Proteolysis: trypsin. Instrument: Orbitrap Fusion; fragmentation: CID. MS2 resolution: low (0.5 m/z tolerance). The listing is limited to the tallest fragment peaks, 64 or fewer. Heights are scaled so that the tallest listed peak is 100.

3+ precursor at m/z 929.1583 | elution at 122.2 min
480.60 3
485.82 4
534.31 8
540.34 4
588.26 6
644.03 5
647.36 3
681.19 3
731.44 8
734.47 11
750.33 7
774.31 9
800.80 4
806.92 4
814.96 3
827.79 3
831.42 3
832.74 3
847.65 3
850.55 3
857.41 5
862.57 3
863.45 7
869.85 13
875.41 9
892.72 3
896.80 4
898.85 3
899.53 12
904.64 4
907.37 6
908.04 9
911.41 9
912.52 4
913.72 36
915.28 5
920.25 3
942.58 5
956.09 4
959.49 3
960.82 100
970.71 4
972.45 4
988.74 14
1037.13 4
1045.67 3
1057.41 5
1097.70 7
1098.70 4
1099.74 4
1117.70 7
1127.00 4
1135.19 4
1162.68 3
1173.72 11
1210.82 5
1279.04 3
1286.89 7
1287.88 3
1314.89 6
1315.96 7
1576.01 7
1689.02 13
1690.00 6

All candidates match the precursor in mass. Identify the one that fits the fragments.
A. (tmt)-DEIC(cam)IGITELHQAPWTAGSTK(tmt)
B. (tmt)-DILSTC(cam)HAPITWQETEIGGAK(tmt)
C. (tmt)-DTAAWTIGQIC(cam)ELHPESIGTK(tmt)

C ((tmt)-DTAAWTIGQIC(cam)ELHPESIGTK(tmt)).

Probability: 0.99
Ions assigned:
* 534.31 = y3
* 588.26 = b4
* 644.03 = b10++
* 647.36 = y4
* 734.47 = y5
* 774.31 = b5
* 806.92 = y12++
* 863.45 = y6
* 875.41 = b6
* 899.53 = y14++
* 913.72 = b14++
* 942.58 = y7-H2O
* 956.09 = y15++
* 960.82 = y7
* 988.74 = b7
* 1045.67 = b8
* 1097.70 = y8
* 1098.70 = y8 iso1
* 1099.74 = y17++
* 1135.19 = y18++
* 1173.72 = b9
* 1210.82 = y9
* 1286.89 = b10
* 1287.88 = b10 iso1
* 1576.01 = b12
* 1689.02 = b13
* 1690.00 = b13 iso1